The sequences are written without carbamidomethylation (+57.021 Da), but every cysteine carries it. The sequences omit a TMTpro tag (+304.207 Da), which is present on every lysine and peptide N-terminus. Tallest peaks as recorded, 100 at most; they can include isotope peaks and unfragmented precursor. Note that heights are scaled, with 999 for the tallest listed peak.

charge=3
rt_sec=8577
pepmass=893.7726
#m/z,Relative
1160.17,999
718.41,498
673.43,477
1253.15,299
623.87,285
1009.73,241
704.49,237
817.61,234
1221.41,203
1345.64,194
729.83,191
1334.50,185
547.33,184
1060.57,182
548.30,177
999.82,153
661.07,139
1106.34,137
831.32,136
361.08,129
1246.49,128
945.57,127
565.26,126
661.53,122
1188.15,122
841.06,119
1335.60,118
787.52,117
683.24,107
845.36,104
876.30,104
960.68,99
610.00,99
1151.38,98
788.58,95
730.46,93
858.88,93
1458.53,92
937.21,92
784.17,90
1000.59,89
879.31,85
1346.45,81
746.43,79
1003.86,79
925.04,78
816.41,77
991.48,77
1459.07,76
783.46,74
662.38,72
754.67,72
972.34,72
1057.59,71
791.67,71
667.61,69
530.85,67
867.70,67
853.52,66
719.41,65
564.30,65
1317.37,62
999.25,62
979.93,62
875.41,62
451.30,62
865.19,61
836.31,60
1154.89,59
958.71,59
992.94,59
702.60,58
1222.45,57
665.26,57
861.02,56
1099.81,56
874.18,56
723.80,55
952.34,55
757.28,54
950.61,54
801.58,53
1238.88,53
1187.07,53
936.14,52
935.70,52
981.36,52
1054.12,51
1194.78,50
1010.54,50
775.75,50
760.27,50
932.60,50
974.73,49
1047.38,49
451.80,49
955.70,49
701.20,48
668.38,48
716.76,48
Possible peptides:
  QDGVLQDWVIDDCIGNWWR - very high
Modified residues: only the fixed ones | Elemental formula: C114[13C]7H176N30[15N]2O35S | Precursor mass error: +3.3 ppm | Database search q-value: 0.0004 | Protein: Cleavage and polyadenylation specificity factor subunit 5 (Nudt21, Q9CQF3) | Taxon: Mus musculus | Measured neutral mass: 2678.296 Da | Stretches of unproven order: Q1-V4
Fragment assignments: y2 361.08; y3 547.33; y4 661.07; b9(2+) 673.43; b4 704.49; y5 718.41; y5+i 719.41; b10(2+) 729.83; b11(2+) 787.52; b5 817.61; y6 831.32; b12(2+) 845.36; y13-H2O(2+) 858.88; b13(2+) 925.04; b6 945.57; y7 991.48; b7 1060.57; y8 1106.34; b17(2+) 1160.17; y9 1221.41; y9+i 1222.45; b8 1246.49; b18(2+) 1253.15; y10 1334.50; y10+i 1335.60; b9 1345.64; b9+i 1346.45

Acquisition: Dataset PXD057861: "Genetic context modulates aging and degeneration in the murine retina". Organism(s): Mus musculus. Conditions of this sample: material: retina; mixed conditions: nine mouse strains at 4, 12 and 18 months, both sexes, plus pooled carrier channel. Protein digestion was performed with trypsin. MS/MS on Orbitrap Eclipse, fragmentation by CID. Fragments were measured at unit resolution, so match them within 0.5 m/z.